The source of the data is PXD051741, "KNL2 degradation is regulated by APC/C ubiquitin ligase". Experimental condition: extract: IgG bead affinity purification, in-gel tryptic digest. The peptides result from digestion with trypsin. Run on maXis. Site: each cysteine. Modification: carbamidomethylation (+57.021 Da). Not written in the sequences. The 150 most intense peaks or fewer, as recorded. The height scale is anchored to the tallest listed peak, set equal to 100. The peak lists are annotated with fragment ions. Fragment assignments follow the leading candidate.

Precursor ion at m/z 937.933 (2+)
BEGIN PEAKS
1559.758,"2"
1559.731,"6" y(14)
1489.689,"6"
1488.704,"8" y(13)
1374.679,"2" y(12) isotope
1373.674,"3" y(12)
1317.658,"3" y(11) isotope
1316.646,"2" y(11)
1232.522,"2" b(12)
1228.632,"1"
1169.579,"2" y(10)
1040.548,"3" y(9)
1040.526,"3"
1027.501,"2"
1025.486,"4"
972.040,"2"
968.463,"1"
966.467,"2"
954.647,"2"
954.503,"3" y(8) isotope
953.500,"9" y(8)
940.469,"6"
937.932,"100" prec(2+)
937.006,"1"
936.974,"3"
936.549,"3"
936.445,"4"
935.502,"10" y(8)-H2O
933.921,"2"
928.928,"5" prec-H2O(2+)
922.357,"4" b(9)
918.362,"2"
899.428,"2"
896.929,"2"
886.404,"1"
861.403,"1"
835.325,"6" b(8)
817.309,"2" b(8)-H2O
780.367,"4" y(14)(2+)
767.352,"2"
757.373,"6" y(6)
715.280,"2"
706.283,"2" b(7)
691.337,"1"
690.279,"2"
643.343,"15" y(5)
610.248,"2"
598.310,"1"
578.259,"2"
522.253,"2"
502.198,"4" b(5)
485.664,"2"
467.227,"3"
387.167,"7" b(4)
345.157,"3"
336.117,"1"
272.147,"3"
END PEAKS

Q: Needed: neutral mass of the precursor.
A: By the relation M = (m/z − 1.00728) × 2, M is 1873.851 Da.

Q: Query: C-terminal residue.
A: Residue: arginine (R).

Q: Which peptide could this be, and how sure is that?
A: SPMAN[+0.9840]GFESPVNPEIER
Probability correct: 99%
Next best: nothing close

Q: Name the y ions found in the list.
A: y5, y6, y8, y9, y10, y11, y12, y13 and y14.

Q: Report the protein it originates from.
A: Golgin candidate 4 (GC4, Q8VYU6), residues 53 to 69; the same sequence is also encoded elsewhere (other genes: 2).

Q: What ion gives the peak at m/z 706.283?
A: You are looking at b(7) at m/z 706.283, which corresponds to the first 7 residues (SPMANGF), charge 1+.